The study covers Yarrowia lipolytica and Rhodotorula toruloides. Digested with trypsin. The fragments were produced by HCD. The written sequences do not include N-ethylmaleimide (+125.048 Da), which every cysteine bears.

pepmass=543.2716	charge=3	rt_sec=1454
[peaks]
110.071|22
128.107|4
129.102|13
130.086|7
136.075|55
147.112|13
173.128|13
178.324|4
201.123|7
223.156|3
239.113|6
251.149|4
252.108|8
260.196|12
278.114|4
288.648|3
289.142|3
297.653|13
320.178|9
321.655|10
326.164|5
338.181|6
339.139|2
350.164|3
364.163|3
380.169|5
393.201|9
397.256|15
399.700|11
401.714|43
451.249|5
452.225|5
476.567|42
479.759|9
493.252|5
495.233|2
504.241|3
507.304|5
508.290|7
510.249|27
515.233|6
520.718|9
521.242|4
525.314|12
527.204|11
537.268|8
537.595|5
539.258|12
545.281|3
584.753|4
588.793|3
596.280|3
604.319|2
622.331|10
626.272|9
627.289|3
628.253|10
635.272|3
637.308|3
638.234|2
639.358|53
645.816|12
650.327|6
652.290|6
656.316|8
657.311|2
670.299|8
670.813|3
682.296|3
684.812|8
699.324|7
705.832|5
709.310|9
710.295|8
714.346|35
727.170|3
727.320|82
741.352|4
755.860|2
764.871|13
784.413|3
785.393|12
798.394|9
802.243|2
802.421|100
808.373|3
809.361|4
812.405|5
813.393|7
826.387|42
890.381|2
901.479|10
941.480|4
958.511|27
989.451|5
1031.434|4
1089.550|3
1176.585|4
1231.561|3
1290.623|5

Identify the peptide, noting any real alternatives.
- VTHNSMGVYNQHLK - 99%

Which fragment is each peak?
y6 = 802.42, b7 = 727.32, Imm-Y = 136.08, y5 = 639.36, y6^2 = 401.71, y12^3 = 476.57, b8 = 826.39, y12^2 = 714.35, y13^3 = 510.25, y8 = 958.51, Imm-H = 110.07, y3 = 397.26, y1 = 147.11, a2 = 173.13, y13^2 = 764.87, y1-18 = 129.10, y11^2 = 645.82, b5 = 539.26, y6-17 = 785.39, y4 = 525.31, y2 = 260.20, y5-17 = 622.33, y6-17^2 = 393.20, a8 = 798.39, b7-18 = 709.31, y8^2 = 479.76, internal-HN = 252.11, b6 = 670.30, b12^2 = 684.81, precursor-18^3 = 537.27, b7-17 = 710.30, y1-17 = 130.09, y4-17 = 508.29, b2 = 201.12, a7 = 699.32, b3 = 338.18, internal-TH = 239.11, b6-18 = 652.29, precursor-17^3 = 537.60, y7^2 = 451.25, internal-NQHL = 493.25, b9 = 989.45, y12-17^2 = 705.83, internal-NQH = 380.17, b4 = 452.23, y11 = 1290.62, y4-18 = 507.30, b5-18 = 521.24, b8-17 = 809.36, internal-YN = 278.11, y10 = 1176.59, internal-HL = 251.15, b13^2 = 741.35, y8-17 = 941.48, b8-18 = 808.37, b7^2 = 364.16, y11-17^2 = 637.31, y9 = 1089.55, y10^2 = 588.79, b11 = 1231.56, y9^2 = 545.28, internal-HL-28 = 223.16, b9^2 = 495.23, y13-18^2 = 755.86, internal-HNS = 339.14